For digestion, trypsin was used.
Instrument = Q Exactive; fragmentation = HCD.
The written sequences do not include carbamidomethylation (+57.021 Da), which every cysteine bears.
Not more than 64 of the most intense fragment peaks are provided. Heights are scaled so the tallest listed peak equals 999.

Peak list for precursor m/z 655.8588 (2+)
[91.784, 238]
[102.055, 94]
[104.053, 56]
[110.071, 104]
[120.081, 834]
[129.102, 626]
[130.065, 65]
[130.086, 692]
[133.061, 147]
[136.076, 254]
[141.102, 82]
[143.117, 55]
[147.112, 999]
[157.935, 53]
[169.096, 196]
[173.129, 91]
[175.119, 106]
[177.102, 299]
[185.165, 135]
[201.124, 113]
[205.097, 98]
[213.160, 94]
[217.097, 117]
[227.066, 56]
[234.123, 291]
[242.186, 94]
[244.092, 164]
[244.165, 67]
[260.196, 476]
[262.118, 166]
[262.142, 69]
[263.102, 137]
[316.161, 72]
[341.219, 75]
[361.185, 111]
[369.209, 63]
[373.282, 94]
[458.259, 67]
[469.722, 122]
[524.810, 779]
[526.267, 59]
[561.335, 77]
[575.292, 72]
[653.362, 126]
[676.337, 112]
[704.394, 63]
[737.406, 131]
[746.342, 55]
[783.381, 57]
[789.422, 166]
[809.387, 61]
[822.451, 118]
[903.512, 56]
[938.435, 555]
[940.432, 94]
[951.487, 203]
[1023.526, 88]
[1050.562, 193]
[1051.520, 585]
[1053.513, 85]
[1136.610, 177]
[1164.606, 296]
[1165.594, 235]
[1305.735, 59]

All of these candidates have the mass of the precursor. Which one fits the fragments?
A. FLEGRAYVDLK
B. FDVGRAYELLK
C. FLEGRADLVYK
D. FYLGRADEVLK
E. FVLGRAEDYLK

FDVGRAYELLK, choice B. Tally of matched b and y ions: 6 for A, 12 for B, 3 for C, 5 for D and 6 for E.

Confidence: confident, 99%
Peaks accounted for:
| m/z | ion |
|---|---|
| 102.06 | immonium E |
| 120.08 | immonium F |
| 129.10 | y1-H2O |
| 130.09 | y1-NH3 |
| 136.08 | immonium Y |
| 147.11 | y1 |
| 242.19 | y2-H2O |
| 260.20 | y2 |
| 263.10 | b2 |
| 373.28 | y3 |
| 469.72 | b8^2 |
| 524.81 | y9^2 |
| 526.27 | b9^2 |
| 575.29 | b5 |
| 809.39 | b7 |
| 938.44 | b8 |
| 1023.53 | a9 |
| 1051.52 | b9 |
| 1136.61 | a10 |
| 1164.61 | b10 |